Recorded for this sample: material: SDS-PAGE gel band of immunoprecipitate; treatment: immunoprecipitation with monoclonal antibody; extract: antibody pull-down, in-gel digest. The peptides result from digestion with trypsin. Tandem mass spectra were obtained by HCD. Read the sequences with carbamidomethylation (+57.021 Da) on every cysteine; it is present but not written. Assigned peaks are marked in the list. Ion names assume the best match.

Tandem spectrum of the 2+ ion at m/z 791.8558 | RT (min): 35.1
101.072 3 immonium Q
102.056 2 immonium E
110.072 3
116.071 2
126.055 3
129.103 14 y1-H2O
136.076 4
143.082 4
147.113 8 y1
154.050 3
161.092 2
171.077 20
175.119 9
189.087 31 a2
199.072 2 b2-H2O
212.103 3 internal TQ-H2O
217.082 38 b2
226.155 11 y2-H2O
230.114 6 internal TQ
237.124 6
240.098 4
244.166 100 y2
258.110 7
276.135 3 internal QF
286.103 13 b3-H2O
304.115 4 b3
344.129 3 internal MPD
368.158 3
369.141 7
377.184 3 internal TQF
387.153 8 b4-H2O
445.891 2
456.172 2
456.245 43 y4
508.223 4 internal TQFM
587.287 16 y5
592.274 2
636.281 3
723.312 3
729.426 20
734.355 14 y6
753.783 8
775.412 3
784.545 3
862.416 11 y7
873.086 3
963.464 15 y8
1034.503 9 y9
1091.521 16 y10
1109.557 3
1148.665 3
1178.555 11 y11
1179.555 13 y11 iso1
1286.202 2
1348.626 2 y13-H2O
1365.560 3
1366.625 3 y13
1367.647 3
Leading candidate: SESTSGATQFMPDPK
Confidence: 99%
Competing matches: n/a
Formula: C66H103N17O26S | Calculated mass: 1581.6981 Da | Bond coverage: 12 of 14 | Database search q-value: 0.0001 | Neutral mass: 1581.697 Da